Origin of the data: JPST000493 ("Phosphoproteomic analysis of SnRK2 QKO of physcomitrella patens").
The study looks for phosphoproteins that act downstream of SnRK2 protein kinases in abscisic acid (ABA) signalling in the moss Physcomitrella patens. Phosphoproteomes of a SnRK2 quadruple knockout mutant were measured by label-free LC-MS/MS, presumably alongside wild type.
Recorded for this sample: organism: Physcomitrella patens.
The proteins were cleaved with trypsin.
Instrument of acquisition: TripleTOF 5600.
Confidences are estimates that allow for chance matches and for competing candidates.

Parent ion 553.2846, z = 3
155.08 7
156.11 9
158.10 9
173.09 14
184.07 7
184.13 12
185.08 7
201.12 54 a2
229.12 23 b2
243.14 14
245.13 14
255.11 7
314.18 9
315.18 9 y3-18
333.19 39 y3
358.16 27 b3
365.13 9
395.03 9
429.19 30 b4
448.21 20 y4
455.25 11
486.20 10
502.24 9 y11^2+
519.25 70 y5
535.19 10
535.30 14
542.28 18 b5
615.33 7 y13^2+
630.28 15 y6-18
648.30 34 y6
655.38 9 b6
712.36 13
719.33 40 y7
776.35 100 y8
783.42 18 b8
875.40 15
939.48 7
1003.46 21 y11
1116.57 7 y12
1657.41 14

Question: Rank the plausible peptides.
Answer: DIEAILGAVGAEADASR
Estimated probability: 99%

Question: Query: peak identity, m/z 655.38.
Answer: The peak at m/z 655.38 belongs to b6, i.e. the first 6 residues (DIEAIL), charge 1+.

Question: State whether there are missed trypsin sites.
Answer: There are none.